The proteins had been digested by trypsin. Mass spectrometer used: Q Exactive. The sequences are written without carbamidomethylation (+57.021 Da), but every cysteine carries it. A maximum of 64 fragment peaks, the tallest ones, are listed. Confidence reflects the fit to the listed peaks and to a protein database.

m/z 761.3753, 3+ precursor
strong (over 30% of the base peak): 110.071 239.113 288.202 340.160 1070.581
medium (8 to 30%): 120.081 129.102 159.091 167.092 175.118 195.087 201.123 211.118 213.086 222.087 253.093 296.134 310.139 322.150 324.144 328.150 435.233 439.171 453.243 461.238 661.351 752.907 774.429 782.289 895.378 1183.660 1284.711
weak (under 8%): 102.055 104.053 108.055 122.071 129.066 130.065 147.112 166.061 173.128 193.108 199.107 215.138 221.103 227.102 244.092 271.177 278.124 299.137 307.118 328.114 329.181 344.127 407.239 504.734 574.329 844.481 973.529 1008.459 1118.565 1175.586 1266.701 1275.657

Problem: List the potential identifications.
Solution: WHDPDMIIVGNTELTVDQAK - 0.99

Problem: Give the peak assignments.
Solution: {"102.055": "imm E", "104.053": "imm M", "110.071": "imm H", "129.102": "y1-H2O+", "147.112": "y1+", "159.091": "imm W", "201.123": "y2-NH3+", "324.144": "b2+", "328.114": "DPD internal", "329.181": "y3-NH3+", "344.127": "PDM internal", "439.171": "b3+", "461.238": "y4+", "504.734": "b8++", "661.351": "y6+", "774.429": "y7+", "782.289": "b6+", "895.378": "b7+", "1008.459": "b8+", "1118.565": "y10+", "1175.586": "y11+"}